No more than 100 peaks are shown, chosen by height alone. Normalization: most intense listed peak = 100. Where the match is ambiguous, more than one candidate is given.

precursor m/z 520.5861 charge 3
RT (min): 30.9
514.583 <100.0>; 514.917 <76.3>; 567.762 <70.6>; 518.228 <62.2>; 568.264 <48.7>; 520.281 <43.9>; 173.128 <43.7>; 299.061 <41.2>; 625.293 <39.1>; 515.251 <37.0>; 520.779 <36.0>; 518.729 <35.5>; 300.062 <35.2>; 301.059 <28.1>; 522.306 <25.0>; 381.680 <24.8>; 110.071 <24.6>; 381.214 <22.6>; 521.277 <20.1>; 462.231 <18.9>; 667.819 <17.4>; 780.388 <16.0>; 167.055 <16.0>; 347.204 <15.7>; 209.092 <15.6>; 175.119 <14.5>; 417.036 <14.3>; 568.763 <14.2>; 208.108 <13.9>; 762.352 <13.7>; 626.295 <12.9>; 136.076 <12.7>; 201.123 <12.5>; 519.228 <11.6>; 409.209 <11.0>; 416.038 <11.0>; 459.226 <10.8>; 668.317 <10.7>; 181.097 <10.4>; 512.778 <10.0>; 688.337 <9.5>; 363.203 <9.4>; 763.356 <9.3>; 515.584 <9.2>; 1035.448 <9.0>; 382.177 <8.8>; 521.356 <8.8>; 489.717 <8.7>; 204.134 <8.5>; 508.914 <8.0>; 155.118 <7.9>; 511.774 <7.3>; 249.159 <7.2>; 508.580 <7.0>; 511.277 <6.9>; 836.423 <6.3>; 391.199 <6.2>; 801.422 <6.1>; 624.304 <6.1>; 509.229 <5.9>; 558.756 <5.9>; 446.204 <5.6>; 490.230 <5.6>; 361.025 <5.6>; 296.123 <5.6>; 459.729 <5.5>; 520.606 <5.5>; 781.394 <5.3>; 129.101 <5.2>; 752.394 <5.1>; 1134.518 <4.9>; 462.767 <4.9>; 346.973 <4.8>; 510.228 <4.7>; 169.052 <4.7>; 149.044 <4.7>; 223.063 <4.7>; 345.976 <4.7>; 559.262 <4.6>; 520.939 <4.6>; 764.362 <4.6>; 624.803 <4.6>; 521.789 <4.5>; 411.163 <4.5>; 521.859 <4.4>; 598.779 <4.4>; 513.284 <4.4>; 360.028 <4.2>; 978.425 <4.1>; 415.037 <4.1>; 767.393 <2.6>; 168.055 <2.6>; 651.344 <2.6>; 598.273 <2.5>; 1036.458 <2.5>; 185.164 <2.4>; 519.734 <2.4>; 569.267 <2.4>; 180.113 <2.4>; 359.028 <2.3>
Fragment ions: 175.119: y1, 347.204: y3, 462.231: y4, 625.293: y5, 762.352: y6, 381.680: y6++, 446.204: y7++, 978.425: y8, 489.717: y8++, 1035.448: y9, 518.228: y9++, 1134.518: y10, 567.762: y10++, 624.304: y11++, 667.819: y12++, 558.756: y10-H2O++, 208.108: b2-H2O, 209.092: b2-NH3, 296.123: b3-NH3, 409.209: b4-NH3, 651.344: b7-H2O, 780.388: b8-H2O, 459.226: b9-H2O++, 598.273: b11-H2O++, 514.583: precursor-H2O+++, 173.128: int(SI-CO), 201.123: int(SI), 411.163: int(GSEH), 110.071: immonium H, 136.076: immonium Y, 459.729: b9-H2O++ 13C, 514.917: precursor-H2O+++ 13C, 515.251: precursor-H2O+++ 13C2, 515.584: precursor-H2O+++ 13C3, 518.729: y9++ 13C, 519.228: y9++ 13C2, 519.734: y9++ 13C3, 559.262: y10-H2O++ 13C, 568.264: y10++ 13C, 568.763: y10++ 13C2, 569.267: y10++ 13C3, 624.803: y11++ 13C, 626.295: y5 13C, 668.317: y12++ 13C, 763.356: y6 13C, 764.362: y6 13C2, 781.394: b8-H2O 13C, 1036.458: y9 13C
Candidates:
1. QPSIVGSEHYDTAR (firm, 99%)
Monoisotopic mass: 1558.7376 Da | Precursor error: -0.7 ppm | Intensity explained: 63% | Bonds covered: 11 of 13 | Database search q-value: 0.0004 | Protein: ATP synthase subunit beta (atpD, P26527) | Position in protein: 366-379 | Organism: Synechocystis sp. | Precursor neutral mass: 1558.736 Da | Cleavage: one end was not made by the enzyme | Order not fixed by the main ion series: Q1-P2, T12-A13

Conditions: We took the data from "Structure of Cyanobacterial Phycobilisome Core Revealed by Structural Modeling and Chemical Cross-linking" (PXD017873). Organism of origin: Synechocystis sp. PCC 6803 substr. GT-S. The study aims to model the structure of the cyanobacterial phycobilisome core and its coupling to the photosystems. Isolated phycobilisome core preparations were cross-linked with an isotope-coded cross-linker, and the cross-links were identified by mass spectrometry. The cross-link restraints were combined with homology modeling. Experimental condition: treatment: BS3 chemical cross-linking. The enzyme used for digestion was trypsin. Measured on Q Exactive HF.